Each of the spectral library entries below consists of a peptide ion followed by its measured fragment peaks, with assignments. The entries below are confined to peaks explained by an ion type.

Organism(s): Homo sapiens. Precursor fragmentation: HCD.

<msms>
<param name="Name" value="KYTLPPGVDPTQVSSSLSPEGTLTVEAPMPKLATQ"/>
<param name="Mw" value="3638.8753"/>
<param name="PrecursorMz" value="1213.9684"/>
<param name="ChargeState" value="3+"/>
<peak_list>
  <p mass="130.050" h="14" ann="y1-NH3"/>
  <p mass="147.076" h="29" ann="y1"/>
  <p mass="226.155" h="31" ann="internal PK"/>
  <p mass="227.102" h="11" ann="internal PE"/>
  <p mass="248.124" h="32" ann="y2"/>
  <p mass="284.123" h="11" ann="internal PEG"/>
  <p mass="292.165" h="7" ann="b2"/>
  <p mass="339.238" h="8" ann="internal PKL"/>
  <p mass="351.203" h="11" ann="internal PPGV"/>
  <p mass="369.176" h="7" ann="internal PGVD"/>
  <p mass="385.171" h="11" ann="internal PEGT"/>
  <p mass="410.276" h="10" ann="internal PKLA"/>
  <p mass="454.248" h="7" ann="internal PMPK"/>
  <p mass="466.229" h="46" ann="internal PPGVD"/>
  <p mass="478.302" h="15" ann="a4"/>
  <p mass="488.286" h="18" ann="b4-H2O"/>
  <p mass="498.256" h="8" ann="internal PEGTL"/>
  <p mass="506.297" h="81" ann="b4"/>
  <p mass="511.323" h="17" ann="internal PKLAT"/>
  <p mass="567.333" h="8" ann="internal PMPKL"/>
  <p mass="603.346" h="9" ann="b5"/>
  <p mass="638.371" h="22" ann="internal PMPKLA"/>
  <p mass="649.344" h="7" ann="b12^2+"/>
  <p mass="657.392" h="93" ann="y6"/>
  <p mass="698.875" h="8" ann="b13^2+"/>
  <p mass="699.376" h="10" ann="b13^2+ iso1"/>
  <p mass="739.416" h="18" ann="b7-H2O"/>
  <p mass="788.434" h="7" ann="y7"/>
  <p mass="820.423" h="8" ann="b16-H2O^2+"/>
  <p mass="856.494" h="22" ann="b8"/>
  <p mass="867.477" h="9" ann="y8-H2O"/>
  <p mass="868.464" h="11" ann="y8-NH3"/>
  <p mass="885.485" h="100" ann="y8"/>
  <p mass="929.487" h="7" ann="b18^2+"/>
  <p mass="956.522" h="49" ann="y9"/>
  <p mass="971.519" h="33" ann="b9"/>
  <p mass="1067.550" h="11" ann="y10-H2O"/>
  <p mass="1085.564" h="39" ann="y10"/>
  <p mass="1184.633" h="17" ann="y11"/>
  <p mass="1285.680" h="29" ann="y12"/>
  <p mass="1297.681" h="7" ann="b12"/>
  <p mass="1396.746" h="11" ann="b13"/>
  <p mass="1398.761" h="11" ann="y13"/>
  <p mass="1782.931" h="16" ann="y17"/>
  <p mass="1857.943" h="11" ann="b18"/>
</peak_list>
</msms>
Est. probability: 0.99